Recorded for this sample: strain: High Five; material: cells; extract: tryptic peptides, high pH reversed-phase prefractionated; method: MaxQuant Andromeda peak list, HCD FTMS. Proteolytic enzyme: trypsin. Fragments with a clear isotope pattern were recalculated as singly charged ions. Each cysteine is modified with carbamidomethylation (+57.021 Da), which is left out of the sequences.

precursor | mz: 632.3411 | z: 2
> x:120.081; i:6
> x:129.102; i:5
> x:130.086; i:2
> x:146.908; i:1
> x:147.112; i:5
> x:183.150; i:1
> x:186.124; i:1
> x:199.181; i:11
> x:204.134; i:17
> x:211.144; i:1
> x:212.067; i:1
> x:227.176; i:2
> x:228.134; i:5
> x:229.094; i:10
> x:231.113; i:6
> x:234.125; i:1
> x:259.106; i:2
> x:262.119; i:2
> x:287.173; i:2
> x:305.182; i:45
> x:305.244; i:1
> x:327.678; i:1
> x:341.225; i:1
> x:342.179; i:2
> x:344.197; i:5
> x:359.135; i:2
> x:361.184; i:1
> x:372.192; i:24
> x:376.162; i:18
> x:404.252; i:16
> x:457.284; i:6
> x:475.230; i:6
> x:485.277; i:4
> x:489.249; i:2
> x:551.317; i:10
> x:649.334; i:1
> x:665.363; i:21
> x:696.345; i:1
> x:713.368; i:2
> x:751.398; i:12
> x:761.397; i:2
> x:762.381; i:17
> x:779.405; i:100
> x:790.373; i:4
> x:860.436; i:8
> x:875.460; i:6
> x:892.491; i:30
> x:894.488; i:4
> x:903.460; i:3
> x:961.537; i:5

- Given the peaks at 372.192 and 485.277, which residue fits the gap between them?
  The interval measures 113.085 and matches leucine or isoleucine (L/I), residue mass 113.084.

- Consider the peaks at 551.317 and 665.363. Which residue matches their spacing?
  Taking the difference yields 114.046, in agreement with asparagine (N), residue mass 114.043.

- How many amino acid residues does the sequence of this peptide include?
  11 residues long.

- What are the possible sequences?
  (pyro)-QFLINNFVTGK [0.99]

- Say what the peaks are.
  imm(F)	120.081
y1-H2O	129.102
y1-NH3	130.086
y1	147.112
y2-H2O	186.124
int. LI-CO	199.181
y2	204.134
int. LI	227.176
int. IN	228.134
int. NN	229.094
a2	231.113
int. NF-CO	234.125
b2	259.106
int. NF	262.119
y3-H2O	287.173
y3	305.182
int. INN	342.179
a3	344.197
b3	372.192
int. NNF	376.162
y4	404.252
a4	457.284
int. NNFV	475.230
b4	485.277
int. INNF	489.249
y5	551.317
y6	665.363
b6	713.368
y7-H2O	761.397
y7-NH3	762.381
y7	779.405
b7	860.436
y8-NH3	875.460
y8	892.491

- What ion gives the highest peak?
  The signal at m/z 779.405 corresponds to y7, namely the last 7 residues (NNFVTGK), charge 1+.

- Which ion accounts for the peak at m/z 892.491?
  The signal at m/z 892.491 is annotated y8: the last 8 residues (INNFVTGK), charge 1+.

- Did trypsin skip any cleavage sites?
  None were missed.